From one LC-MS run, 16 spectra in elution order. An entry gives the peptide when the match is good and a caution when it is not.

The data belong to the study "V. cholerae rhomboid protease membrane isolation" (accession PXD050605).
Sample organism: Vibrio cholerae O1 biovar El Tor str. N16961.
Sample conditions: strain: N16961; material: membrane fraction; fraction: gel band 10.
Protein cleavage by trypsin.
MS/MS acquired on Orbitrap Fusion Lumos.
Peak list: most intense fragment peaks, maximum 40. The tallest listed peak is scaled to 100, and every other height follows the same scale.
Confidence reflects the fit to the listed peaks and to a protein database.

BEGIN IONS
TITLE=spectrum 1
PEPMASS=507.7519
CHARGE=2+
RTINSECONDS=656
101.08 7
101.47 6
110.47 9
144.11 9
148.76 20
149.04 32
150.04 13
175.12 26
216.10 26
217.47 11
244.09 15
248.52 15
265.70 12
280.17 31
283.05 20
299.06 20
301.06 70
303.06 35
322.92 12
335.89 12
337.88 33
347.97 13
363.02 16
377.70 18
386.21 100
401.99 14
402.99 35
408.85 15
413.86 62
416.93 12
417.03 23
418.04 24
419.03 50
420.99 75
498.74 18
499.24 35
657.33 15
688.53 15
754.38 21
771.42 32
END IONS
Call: unknown

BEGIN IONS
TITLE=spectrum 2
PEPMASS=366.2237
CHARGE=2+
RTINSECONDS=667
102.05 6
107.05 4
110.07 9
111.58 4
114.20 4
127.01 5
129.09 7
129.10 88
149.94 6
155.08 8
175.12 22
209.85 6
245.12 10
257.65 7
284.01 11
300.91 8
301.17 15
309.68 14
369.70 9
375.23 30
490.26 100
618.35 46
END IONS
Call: unknown

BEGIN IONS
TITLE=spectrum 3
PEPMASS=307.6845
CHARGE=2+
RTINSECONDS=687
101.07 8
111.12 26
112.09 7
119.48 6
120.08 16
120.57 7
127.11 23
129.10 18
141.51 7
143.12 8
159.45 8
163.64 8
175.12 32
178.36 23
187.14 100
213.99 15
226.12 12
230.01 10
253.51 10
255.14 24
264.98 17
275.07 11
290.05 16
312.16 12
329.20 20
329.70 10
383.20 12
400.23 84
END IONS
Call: none found

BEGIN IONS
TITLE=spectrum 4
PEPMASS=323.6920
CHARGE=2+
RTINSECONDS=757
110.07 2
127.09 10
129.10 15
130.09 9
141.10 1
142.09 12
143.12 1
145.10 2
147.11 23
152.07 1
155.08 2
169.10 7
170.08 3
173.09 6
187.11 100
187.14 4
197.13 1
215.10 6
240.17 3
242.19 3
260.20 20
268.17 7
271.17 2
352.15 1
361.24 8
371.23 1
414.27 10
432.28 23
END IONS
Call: no confident match

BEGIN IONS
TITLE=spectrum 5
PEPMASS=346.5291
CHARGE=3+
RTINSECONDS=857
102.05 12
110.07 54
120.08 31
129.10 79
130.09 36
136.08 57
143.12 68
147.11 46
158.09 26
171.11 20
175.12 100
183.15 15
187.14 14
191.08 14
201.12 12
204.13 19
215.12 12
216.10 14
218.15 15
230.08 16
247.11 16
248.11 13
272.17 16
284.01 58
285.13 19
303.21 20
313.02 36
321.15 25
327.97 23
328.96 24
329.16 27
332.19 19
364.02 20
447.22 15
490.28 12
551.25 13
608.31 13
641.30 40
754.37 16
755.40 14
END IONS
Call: unknown

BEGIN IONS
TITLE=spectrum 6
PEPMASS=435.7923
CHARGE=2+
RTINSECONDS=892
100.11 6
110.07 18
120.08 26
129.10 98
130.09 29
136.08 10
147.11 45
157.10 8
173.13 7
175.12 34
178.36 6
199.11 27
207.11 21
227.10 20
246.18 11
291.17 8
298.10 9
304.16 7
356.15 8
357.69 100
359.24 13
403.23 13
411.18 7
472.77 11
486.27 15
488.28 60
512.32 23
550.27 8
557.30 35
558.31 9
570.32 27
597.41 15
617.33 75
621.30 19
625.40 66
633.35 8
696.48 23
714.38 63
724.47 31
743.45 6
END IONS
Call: LREILVK
ID confidence: 25%
Fragment assignments: y1-H2O = 129.10, y1-NH3 = 130.09, y1 = 147.11, y2 = 246.18, b4 = 512.32, a5 = 597.41, b5 = 625.40, a6 = 696.48, b6 = 724.47
Likely co-fragmented peptide: TGKPSVIAM(+15.99)VER (3+), giving y1 = 175.12, y2 = 304.16, y3 = 403.23, y4 = 550.27, b6 = 570.32, y5 = 621.30

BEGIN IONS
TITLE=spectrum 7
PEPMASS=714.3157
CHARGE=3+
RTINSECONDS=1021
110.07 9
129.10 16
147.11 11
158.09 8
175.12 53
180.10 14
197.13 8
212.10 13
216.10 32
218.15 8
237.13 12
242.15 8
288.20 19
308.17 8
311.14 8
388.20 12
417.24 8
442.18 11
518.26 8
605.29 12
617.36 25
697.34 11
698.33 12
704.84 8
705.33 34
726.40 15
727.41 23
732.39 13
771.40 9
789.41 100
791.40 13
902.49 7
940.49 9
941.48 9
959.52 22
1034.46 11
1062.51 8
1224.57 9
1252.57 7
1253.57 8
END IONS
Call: unknown

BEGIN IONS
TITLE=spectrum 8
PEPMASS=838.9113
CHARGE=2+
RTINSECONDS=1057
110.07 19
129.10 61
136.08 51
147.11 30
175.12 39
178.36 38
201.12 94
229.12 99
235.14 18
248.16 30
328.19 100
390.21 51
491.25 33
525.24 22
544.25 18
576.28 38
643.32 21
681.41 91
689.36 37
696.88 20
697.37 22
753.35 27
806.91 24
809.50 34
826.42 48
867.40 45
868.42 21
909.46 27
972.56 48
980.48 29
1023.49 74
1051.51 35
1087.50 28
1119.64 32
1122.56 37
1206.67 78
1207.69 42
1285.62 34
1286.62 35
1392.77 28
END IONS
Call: DIVYVNM(+15.99)HLADSQR
ID confidence: 90%
Fragment assignments: immonium H = 110.07, immonium Y = 136.08, y1 = 175.12, a2 = 201.12, b2 = 229.12, b3 = 328.19, y3 = 390.21, b4 = 491.25, y9²⁺ = 544.25, y5 = 576.28, y6 = 689.36, parent-CH4SO²⁺ = 806.91, y7 = 826.42, y9-CH4SO = 1023.49, y9 = 1087.50, y10-CH4SO = 1122.56, y11-CH4SO = 1285.62, y11-CH4SO isotope = 1286.62

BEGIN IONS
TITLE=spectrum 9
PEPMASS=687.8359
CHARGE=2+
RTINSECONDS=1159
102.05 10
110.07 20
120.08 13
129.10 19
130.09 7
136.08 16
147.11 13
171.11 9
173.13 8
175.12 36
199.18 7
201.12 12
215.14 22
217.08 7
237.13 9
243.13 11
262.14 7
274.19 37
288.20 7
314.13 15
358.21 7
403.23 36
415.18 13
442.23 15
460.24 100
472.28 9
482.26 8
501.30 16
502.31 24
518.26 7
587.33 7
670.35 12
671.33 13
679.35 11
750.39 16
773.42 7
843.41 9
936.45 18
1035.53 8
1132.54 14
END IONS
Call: unassigned

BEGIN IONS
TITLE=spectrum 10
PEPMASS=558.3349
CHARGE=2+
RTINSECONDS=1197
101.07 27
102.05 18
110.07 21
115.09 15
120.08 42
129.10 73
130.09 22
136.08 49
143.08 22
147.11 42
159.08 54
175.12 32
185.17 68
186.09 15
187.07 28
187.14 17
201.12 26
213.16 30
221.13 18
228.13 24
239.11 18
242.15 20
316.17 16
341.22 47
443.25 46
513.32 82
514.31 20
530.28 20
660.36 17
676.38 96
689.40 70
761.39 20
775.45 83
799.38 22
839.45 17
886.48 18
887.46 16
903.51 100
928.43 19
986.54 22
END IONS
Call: VIQVYPAGLR
ID confidence: 85%
Fragment assignments: immonium Q = 101.07, immonium Y = 136.08, y1 = 175.12, a2 = 185.17, b2 = 213.16, internal-QV = 228.13, internal-IQ = 242.15, b3 = 341.22, y5 = 513.32, y6 = 676.38, y7 = 775.45, y8-NH3 = 886.48, y8 = 903.51

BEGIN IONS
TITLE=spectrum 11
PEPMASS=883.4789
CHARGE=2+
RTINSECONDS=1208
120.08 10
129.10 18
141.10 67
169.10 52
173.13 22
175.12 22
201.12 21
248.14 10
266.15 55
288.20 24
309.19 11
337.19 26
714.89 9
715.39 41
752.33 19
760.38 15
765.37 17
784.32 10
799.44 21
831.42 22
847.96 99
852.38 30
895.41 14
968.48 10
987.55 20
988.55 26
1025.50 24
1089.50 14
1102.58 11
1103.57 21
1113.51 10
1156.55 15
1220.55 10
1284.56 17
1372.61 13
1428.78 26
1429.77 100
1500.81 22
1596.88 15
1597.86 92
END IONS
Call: unassigned

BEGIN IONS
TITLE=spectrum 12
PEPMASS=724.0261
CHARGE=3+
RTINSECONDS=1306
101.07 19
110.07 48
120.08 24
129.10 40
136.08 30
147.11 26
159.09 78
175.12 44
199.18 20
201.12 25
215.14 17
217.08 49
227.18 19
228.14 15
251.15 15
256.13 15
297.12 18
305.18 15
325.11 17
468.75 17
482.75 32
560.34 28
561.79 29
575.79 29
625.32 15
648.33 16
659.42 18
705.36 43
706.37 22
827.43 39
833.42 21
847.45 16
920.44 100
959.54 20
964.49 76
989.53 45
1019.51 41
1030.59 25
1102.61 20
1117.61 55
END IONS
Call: unassigned

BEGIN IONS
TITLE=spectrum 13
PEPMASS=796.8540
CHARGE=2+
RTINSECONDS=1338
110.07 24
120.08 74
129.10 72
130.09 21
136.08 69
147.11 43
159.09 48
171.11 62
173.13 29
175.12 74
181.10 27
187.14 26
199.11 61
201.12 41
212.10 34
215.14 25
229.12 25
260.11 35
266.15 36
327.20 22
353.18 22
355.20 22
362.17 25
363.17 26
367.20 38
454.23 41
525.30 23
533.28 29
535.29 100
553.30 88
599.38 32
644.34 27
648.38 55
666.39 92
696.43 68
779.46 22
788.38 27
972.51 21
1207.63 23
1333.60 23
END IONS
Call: MQWMMLQQDEPR
ID confidence: 60%
Fragment assignments: immonium W = 159.09, y1 = 175.12, b2 = 260.11, y10 = 1333.60

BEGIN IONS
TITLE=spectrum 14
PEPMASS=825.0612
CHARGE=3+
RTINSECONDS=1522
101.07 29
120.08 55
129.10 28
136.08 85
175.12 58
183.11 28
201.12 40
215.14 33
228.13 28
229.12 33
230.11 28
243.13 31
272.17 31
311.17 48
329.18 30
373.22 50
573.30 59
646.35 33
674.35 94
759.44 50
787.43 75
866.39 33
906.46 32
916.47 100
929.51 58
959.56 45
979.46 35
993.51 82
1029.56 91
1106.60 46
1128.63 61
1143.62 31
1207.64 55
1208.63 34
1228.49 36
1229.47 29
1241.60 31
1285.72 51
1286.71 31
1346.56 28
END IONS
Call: HSIMENQM(+15.99)DGSVVLEITAETPR
ID confidence: 50%
Alternatives: HSIM(+15.99)ENQMDGSVVLEITAETPR (confidence 35%)
Localization is not certain.
Fragment assignments (best match): immonium Q = 101.07, y1 = 175.12, y2 = 272.17, y3 = 373.22, y5 = 573.30, y6 = 674.35, y7 = 787.43, y8 = 916.47, y9 = 1029.56, y10 = 1128.63, b11-H2O = 1228.49, b11-NH3 = 1229.47

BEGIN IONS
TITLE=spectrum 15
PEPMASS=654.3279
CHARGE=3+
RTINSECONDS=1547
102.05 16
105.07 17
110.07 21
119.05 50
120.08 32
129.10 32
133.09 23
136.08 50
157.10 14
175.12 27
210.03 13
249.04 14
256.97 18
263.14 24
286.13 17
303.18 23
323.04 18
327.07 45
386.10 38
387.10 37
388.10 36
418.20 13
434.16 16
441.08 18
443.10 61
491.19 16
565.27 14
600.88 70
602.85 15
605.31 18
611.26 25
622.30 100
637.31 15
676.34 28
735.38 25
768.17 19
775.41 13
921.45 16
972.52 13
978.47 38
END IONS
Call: VNGDVTIGGGLGGEIGFDAGR
ID confidence: 90%
Fragment assignments: immonium E = 102.05, immonium F = 120.08, y1 = 175.12, y3 = 303.18, y4 = 418.20, y5 = 565.27, y6 = 622.30, y7 = 735.38, y9 = 921.45, y10 = 978.47

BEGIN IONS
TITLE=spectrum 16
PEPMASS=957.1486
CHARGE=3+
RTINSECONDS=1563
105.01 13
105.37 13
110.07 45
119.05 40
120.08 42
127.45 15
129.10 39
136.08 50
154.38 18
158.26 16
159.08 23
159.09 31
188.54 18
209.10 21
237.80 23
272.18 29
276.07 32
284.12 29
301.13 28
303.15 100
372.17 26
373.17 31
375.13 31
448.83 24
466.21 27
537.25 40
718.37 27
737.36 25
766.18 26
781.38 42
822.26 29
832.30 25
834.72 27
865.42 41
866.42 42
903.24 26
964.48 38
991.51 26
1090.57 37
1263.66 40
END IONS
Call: LGSDIAHSPIVDSANQWLVGATVAYHF as its M+1 isotope
ID confidence: 90%
Fragment assignments: immonium H = 110.07, immonium F = 120.08, immonium Y = 136.08, internal-SA = 159.08, immonium W = 159.09, internal-YH = 301.13, y2 = 303.15, internal-AYH = 372.17, b4 = 373.17, y3 = 466.21, y4 = 537.25, y6 = 737.36, b8 = 781.38, y8 = 865.42, y8 isotope = 866.42, y9 = 964.48, b10 = 991.51, b11 = 1090.57, y11 = 1263.66